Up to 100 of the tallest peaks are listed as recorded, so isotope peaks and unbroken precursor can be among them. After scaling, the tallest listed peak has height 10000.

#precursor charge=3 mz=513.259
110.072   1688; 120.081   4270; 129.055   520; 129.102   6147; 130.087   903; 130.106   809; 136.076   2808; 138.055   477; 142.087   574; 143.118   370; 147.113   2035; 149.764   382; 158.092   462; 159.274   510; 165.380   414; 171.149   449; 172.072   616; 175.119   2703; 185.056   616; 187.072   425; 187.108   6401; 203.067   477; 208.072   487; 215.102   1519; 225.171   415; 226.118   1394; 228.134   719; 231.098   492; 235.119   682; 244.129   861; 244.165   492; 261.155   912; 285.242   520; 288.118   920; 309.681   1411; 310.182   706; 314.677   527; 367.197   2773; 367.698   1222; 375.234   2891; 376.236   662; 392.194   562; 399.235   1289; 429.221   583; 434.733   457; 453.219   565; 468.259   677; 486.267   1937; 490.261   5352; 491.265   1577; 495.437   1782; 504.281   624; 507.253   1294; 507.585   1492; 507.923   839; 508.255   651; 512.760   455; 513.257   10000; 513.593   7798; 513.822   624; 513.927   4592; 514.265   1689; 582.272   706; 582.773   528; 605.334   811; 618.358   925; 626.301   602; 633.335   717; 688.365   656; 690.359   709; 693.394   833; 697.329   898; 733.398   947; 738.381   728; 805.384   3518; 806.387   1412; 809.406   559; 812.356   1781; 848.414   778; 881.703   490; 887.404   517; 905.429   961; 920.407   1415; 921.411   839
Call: RLESFGDDKDSIR [secure]
Mods: none
Bond coverage: 9 of 12
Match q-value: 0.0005
Protein: Methylenetetrahydrofolate reductase (metF, A0AAW9CZZ4)
Location: 222-234
Protein's organism: Burkholderia thailandensis
Measured neutral mass: 1536.755 Da
Fragment matches: 120.081 -> imm. F | 158.092 -> y1-NH3 | 175.119 -> y1 | 185.056 -> internal DS-H2O | 203.067 -> internal DS | 244.129 -> internal DK | 309.681 -> y5(2+) | 310.182 -> y5(2+)+i | 367.197 -> y6(2+) | 367.698 -> y6(2+)+i | 375.234 -> y3 | 376.236 -> y3+i | 399.235 -> b3 | 453.219 -> y8(2+) | 468.259 -> b4-H2O | 486.267 -> b4 | 490.261 -> y4 | 491.265 -> y4+i | 507.253 -> precursor-H2O(3+) | 507.585 -> precursor-NH3(3+) | 507.923 -> precursor-NH3(3+)+i | 508.255 -> precursor-NH3(3+)+2i | 513.257 -> precursor(3+) | 513.593 -> precursor(3+)+i | 513.927 -> precursor(3+)+2i | 514.265 -> precursor(3+)+3i | 582.272 -> b10(2+) | 582.773 -> b10(2+)+i | 618.358 -> y5 | 633.335 -> b5 | 690.359 -> b6 | 805.384 -> b7 | 806.387 -> b7+i | 848.414 -> y7 | 905.429 -> y8 | 920.407 -> b8 | 921.411 -> b8+i

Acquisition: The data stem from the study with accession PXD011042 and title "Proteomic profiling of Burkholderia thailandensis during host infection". The study covers Homo sapiens and Burkholderia thailandensis. The sample: extract: total lysate (input); fraction: gel band 9. The enzyme used for digestion was trypsin. Instrument used: Q Exactive.